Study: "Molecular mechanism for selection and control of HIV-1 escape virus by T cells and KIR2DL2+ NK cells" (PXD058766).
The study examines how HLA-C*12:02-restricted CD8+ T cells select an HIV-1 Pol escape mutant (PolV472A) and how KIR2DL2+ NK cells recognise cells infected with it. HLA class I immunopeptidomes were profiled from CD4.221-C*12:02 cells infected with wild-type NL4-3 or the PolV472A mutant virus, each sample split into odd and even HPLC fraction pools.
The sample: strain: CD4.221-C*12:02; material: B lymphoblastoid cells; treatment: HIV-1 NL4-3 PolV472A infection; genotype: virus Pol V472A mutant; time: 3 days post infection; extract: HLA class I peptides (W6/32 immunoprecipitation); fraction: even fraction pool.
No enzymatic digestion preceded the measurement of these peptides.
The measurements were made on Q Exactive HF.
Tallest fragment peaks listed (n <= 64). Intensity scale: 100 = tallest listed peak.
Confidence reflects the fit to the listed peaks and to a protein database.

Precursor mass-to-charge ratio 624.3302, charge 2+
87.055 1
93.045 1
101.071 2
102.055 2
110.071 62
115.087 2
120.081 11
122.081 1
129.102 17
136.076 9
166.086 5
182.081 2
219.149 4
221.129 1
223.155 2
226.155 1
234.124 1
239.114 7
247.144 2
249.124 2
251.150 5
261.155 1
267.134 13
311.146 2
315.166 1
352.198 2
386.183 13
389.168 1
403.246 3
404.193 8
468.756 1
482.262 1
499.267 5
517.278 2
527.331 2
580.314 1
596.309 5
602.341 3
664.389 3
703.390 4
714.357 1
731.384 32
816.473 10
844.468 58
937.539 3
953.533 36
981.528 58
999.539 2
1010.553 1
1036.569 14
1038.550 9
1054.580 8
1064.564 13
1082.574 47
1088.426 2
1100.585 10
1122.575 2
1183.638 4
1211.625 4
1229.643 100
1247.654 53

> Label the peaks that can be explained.
101.071 -> immonium Q, 102.055 -> immonium E, 110.071 -> immonium H, 120.081 -> immonium F, 166.086 -> y1, 219.149 -> a2, 223.155 -> internal LH-CO, 239.114 -> internal HT, 247.144 -> b2, 249.124 -> y2-H2O, 251.150 -> internal LH, 267.134 -> y2, 352.198 -> internal LHT, 386.183 -> y3-H2O, 403.246 -> b3, 404.193 -> y3, 482.262 -> b8-H2O^2, 499.267 -> y4-H2O, 517.278 -> y4, 602.341 -> b5, 703.390 -> a6, 714.357 -> b6-NH3, 731.384 -> b6, 816.473 -> a7, 844.468 -> b7, 953.533 -> a8, 981.528 -> b8, 1054.580 -> a9, 1064.564 -> b9-H2O, 1082.574 -> b9, 1100.585 -> y9, 1247.654 -> precursor

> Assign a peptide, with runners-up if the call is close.
  FVRAQELHTF (prob. 0.99)

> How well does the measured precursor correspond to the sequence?
The expected m/z is 624.3302, making the error 0.0 ppm.

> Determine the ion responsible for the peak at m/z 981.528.
The annotation at m/z 981.528 is b8, which stands for the first 8 residues (FVRAQELH), charge 1+.

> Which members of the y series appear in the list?
y1, y2, y3, y4 and y9.